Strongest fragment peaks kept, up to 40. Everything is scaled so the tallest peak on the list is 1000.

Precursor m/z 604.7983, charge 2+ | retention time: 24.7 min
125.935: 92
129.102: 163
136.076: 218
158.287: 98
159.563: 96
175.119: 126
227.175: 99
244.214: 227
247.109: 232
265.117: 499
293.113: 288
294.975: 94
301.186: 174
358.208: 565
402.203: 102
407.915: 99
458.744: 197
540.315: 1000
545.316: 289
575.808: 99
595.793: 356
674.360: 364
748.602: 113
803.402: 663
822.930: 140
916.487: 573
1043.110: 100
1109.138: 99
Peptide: EYLEEQNKR (prob. 0.99)
Modified residues: none
Chemical formula: C51H81N15O19
Monoisotopic mass: 1207.5833 Da
Taxon: Entamoeba histolytica
Measured neutral mass: 1207.582 Da
Ions assigned:
mz,ion
136.08,imm(Y)
175.12,y_1
265.12,a_2
293.11,b_2
402.20,y_6^2
458.74,y_7^2
545.32,y_4
595.79,precursor-H2O^2
674.36,y_5
803.40,y_6
916.49,y_7

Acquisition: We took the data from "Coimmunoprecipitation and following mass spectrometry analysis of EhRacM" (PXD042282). The material is from Entamoeba histolytica HM-1:IMSS. Protein digestion was performed with trypsin. Run on Orbitrap Fusion Lumos.